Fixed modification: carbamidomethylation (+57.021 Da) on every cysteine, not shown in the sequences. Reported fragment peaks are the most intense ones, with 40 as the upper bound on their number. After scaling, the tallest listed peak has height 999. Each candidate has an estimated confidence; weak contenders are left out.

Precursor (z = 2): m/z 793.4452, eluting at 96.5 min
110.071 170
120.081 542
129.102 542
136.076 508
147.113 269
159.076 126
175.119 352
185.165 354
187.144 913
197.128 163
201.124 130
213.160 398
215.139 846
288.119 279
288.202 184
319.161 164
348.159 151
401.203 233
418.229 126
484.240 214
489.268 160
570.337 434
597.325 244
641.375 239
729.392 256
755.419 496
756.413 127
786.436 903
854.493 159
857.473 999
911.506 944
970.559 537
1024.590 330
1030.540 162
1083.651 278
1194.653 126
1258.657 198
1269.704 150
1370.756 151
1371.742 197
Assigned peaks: y1 +R = 175.12, y2 +I = 288.20, y5 +PAN = 570.34, y6 +A = 641.38, y7 +N = 755.42, y8 +V = 854.49, y9 +G = 911.51, y10 +I = 1024.59, y12 +SM(ox) = 1258.66, y13 +L = 1371.74, b2 +TL = 215.14, y12-64 = 1194.65, b2-18 = 197.13, a2 = 187.14, int LSM(ox) = 348.16
Candidates, best first: {"TLLSM(ox)IGVNAPANIR": 0.90}
Modifications: oxidation on M5; Chemical formula: C68H120N20O21S; Backbone bonds with an ion: 10 of 14; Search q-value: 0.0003; Order not fixed by the main ion series: T1-L2, S4-M5, P11-N13

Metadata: Proteolysis: trypsin.